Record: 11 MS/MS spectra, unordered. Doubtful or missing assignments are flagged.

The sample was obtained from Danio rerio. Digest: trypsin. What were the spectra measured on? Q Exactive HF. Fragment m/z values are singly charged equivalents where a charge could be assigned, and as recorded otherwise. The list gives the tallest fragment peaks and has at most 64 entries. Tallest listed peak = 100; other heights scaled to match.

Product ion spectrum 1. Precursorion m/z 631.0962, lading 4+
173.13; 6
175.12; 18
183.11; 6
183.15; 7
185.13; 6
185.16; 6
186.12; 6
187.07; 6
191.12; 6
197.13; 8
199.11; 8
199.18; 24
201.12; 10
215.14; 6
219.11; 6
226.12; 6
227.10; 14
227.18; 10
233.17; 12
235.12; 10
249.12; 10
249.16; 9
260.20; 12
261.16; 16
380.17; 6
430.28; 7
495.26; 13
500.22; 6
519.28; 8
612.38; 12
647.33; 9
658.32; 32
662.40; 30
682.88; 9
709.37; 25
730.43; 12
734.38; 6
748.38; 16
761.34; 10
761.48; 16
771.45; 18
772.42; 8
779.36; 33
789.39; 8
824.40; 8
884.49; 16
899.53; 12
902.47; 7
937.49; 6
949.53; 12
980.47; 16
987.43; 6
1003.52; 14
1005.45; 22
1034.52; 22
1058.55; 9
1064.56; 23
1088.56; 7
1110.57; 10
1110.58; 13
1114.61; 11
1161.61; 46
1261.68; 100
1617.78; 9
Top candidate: FEK[Carbamidomethyl]AFLQHVISQHQDLLAAIR (prob. 15%) or FEKAFLQH[Carbamidomethyl]VISQHQDLLAAIR (prob. 10%) or [Carbamidomethyl]-FEKAFLQHVISQHQDLLAAIR (prob. 10%)
Localization is not certain.
Peaks accounted for under the best match:
175.12  y1
249.12  a2
430.28  y4
682.88  y12^2
899.53  y8
1058.55  b8
1114.61  y19-NH3^2

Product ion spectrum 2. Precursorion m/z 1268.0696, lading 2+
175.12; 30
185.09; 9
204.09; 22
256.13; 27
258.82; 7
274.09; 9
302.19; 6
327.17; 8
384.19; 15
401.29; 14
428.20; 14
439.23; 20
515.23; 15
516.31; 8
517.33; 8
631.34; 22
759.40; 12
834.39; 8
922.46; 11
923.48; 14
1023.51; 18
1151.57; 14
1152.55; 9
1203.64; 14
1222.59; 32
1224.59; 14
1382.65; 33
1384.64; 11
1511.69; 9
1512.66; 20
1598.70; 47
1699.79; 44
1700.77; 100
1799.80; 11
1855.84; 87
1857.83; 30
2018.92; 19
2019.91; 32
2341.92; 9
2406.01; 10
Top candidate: SPAAGMYGVTSEC[Carbamidomethyl]AQTYQDDLLR picked at isotope +2 (prob. 99%)
Share of listed intensity explained: 61%
Peaks accounted for:
175.12  y1
185.09  b2
256.13  b3
327.17  b4
384.19  b5
401.29  y3
515.23  b6
516.31  y4
631.34  y5
759.40  y6
834.39  b9
922.46  y7
1023.51  y8
1151.57  y9
1222.59  y10
1382.65  y11
1511.69  y12
1598.70  y13
1699.79  y14
1855.84  y16
2018.92  y17
2019.91  y17 13C

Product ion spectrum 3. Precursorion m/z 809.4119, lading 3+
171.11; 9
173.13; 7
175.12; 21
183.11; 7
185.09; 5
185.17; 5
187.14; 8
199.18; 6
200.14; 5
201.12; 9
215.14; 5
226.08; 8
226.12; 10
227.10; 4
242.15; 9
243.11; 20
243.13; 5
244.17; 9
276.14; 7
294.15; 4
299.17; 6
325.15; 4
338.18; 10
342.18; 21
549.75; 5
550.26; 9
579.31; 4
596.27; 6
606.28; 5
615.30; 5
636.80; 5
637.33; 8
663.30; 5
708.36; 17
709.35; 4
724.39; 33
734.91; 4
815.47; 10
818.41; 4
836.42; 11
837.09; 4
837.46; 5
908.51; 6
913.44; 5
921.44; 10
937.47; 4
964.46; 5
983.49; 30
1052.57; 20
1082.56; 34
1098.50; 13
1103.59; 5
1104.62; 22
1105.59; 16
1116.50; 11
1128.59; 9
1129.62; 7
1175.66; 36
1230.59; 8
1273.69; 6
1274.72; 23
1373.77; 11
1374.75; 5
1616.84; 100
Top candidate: AAYGAHGTTQASLIVFQAVAEYR picked at isotope +2 (prob. 90%)
Share of listed intensity explained: 24%
Peaks accounted for:
175.12  y1
242.15  int AVA
338.18  y2
549.75  b12-H2O^2
615.30  b13^2
637.33  y5
708.36  y6
818.41  y7-H2O
836.42  y7
983.49  y8
1082.56  y9
1098.50  b12-H2O
1116.50  b12

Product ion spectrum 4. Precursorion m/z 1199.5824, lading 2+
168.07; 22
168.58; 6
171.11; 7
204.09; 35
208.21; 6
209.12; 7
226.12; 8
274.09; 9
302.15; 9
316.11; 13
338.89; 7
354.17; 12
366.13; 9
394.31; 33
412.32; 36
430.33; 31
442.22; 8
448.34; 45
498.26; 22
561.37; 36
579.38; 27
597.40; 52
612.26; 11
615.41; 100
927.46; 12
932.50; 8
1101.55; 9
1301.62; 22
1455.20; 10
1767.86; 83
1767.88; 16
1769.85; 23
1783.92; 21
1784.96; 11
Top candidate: EDAVNTPQQIEELFDAVTYSK picked at isotope +1 (prob. 60%)
Peaks accounted for:
316.11  b3
498.26  y4
612.26  b6-H2O
1301.62  y11
1767.88  y15

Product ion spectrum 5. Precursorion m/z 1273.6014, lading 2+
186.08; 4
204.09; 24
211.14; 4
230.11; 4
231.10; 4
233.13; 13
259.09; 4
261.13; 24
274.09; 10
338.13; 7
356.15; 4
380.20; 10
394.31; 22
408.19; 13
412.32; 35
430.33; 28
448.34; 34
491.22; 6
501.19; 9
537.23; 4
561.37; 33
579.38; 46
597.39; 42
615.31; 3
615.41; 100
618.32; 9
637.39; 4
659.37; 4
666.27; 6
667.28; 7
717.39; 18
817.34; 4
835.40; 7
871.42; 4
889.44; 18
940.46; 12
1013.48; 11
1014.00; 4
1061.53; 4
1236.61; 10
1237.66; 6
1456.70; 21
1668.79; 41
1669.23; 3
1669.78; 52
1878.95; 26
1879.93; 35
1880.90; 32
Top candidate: EEPYFPLPDGYSFIGDVSLENR picked at isotope +2 (prob. 90%)
Share of listed intensity explained: 25%
Peaks accounted for:
231.10  a2
259.09  b2
338.13  b3-H2O
356.15  b3
408.19  int PYF
501.19  b4-H2O
537.23  int EPYF
618.32  y5
666.27  b5
717.39  y6
871.42  y8-H2O
889.44  y8
1013.48  y18^2
1236.61  y11
1456.70  y13
1668.79  y15
1878.95  y17

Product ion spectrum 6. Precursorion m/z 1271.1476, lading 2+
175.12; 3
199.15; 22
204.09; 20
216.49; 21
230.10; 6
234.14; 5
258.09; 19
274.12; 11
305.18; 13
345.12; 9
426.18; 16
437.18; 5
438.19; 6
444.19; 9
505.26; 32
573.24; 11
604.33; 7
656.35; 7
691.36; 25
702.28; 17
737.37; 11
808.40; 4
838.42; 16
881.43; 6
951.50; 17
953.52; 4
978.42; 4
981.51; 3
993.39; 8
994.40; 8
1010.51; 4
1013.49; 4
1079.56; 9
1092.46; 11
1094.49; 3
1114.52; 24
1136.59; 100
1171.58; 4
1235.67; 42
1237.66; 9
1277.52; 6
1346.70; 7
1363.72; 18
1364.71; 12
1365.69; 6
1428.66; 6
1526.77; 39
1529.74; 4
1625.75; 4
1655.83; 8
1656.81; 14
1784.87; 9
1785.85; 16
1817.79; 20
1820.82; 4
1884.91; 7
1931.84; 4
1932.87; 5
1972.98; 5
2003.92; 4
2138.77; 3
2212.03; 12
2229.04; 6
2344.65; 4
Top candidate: VVLPC[Carbamidomethyl]SVEEYQVGQLFSVAEASK picked at isotope +2 (prob. 98%)
Share of listed intensity explained: 60%
Peaks accounted for:
199.15  b2
230.10  int PC[Carbamidomethyl]-CO
234.14  y2
258.09  int PC[Carbamidomethyl]
305.18  y3
345.12  int PC[Carbamidomethyl]S
505.26  y5
573.24  int PC[Carbamidomethyl]SVE
604.33  y6
656.35  b6
691.36  y7
702.28  int PC[Carbamidomethyl]SVEE
838.42  y8
951.50  y9
1013.49  b9
1079.56  y10
1114.52  y20^2
1136.59  y11
1235.67  y12
1346.70  y13-NH3
1363.72  y13
1526.77  y14
1655.83  y15
1784.87  y16

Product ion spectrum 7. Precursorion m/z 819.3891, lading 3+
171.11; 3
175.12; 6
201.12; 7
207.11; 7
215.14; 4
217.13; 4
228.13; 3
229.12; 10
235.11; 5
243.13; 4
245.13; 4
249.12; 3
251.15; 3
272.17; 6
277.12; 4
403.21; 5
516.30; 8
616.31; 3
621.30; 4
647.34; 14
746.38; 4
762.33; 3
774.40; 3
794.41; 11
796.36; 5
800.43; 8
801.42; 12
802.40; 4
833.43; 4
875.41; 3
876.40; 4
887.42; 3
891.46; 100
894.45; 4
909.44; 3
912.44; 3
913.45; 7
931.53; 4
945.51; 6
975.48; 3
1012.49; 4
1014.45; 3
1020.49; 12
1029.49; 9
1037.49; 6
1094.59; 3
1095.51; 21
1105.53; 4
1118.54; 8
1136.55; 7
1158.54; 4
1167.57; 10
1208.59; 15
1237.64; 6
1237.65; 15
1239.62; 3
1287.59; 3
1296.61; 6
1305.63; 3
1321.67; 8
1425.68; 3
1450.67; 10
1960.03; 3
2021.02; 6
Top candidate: ASSNQQEGKVEEFEPFMLMPR picked at isotope +2 (prob. 99%)
Share of listed intensity explained: 50%
Peaks accounted for:
175.12  y1
201.12  int VE-CO
217.13  int PF-CO
229.12  int VE
245.13  int PF
249.12  int EF-CO
272.17  y2
277.12  int EF
403.21  y3
516.30  y4
647.34  y5
794.41  y6
891.46  y7
975.48  y16-NH3^2
1012.49  b10-NH3
1020.49  y8
1029.49  b10
1158.54  b11
1167.57  y9
1287.59  b12
1296.61  y10
1425.68  y11

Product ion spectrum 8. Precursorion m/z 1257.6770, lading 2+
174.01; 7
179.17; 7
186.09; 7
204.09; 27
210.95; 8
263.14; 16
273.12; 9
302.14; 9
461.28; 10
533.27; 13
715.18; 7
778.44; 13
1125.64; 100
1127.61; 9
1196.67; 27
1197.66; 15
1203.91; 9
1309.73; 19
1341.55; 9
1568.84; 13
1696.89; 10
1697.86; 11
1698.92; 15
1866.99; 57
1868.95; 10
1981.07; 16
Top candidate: ANSFIIGLEEELAPHLAFVGASVK picked at isotope +2 (prob. 90%)
Share of listed intensity explained: 54%
Peaks accounted for:
186.09  b2
273.12  b3
461.28  y5
533.27  b5
778.44  y8
1125.64  y11
1196.67  y12
1696.89  y16
1866.99  y18

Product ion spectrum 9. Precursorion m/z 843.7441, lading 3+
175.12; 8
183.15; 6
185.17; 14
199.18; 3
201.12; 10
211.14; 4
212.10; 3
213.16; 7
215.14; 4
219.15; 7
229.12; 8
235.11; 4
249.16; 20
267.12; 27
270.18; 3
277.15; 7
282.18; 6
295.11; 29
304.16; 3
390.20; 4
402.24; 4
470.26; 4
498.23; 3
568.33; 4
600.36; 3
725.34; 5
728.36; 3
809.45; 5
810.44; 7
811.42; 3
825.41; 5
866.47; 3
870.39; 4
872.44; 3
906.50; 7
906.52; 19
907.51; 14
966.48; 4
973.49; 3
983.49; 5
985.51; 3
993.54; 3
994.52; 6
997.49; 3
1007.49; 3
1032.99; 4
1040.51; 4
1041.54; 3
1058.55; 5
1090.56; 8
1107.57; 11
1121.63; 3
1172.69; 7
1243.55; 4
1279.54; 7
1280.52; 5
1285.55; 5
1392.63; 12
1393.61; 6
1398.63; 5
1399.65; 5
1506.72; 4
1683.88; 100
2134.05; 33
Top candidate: MYVPALIFGHLLTSSNYDDNEK picked at isotope +2 (prob. 85%)
Share of listed intensity explained: 22%
Peaks accounted for:
267.12  a2
282.18  int PAL
295.11  b2
390.20  y3
870.39  y15^2
983.49  y17^2
1285.55  y11
1398.63  y12
2134.05  y19

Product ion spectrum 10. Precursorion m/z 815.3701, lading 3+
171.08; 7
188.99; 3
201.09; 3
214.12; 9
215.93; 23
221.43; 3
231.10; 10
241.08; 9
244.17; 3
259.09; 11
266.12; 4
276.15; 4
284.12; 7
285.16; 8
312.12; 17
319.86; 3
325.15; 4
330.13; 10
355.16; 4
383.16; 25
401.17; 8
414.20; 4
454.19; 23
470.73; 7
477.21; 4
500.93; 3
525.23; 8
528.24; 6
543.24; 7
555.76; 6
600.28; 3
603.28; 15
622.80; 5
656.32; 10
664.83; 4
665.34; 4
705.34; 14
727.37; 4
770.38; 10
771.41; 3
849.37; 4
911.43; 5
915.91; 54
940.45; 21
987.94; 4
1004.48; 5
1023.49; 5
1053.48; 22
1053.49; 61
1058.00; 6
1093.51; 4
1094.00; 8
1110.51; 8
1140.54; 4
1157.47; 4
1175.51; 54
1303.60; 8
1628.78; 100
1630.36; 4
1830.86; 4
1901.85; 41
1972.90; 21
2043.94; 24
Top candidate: EEAAAAAPATEEKPEEN[Deamidated]GAATEEK (prob. 85%)
Share of listed intensity explained: 51%
Peaks accounted for:
201.09  int EA
214.12  int AAA
231.10  a2
241.08  b2-H2O
259.09  b2
276.15  y2
285.16  int AAAA
312.12  b3-H2O
330.13  b3
383.16  b4-H2O
401.17  b4
454.19  b5-H2O
525.23  b6-H2O
543.24  b6
656.32  int PATEEK
705.34  y7
915.91  y17^2
1058.00  y21^2
1093.51  y22^2
1157.47  y11-H2O
1175.51  y11
1303.60  y12
1830.86  y17
1901.85  y18
1972.90  y19
2043.94  y20

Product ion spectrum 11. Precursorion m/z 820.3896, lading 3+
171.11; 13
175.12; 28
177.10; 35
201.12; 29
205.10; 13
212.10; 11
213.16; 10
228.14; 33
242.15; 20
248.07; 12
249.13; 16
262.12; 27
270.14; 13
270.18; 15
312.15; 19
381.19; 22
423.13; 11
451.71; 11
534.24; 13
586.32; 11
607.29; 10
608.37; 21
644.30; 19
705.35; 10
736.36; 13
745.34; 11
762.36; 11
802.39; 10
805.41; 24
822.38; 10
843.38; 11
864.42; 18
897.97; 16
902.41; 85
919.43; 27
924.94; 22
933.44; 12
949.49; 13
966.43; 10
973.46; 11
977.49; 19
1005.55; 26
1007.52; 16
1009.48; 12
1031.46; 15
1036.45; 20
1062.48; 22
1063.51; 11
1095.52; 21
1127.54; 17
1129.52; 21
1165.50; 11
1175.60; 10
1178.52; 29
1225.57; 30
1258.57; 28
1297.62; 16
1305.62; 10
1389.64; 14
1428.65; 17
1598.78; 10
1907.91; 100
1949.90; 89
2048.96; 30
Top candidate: GFGFVTYSSVGEVDAAM[Oxidation]DARPHK picked at isotope +2 (prob. 85%)
Share of listed intensity explained: 21%
Peaks accounted for:
177.10  a2
205.10  b2
262.12  b3
608.37  y5
843.38  y16^2
924.94  y17^2
1127.54  y10
1598.78  y15
1949.90  y18
2048.96  y19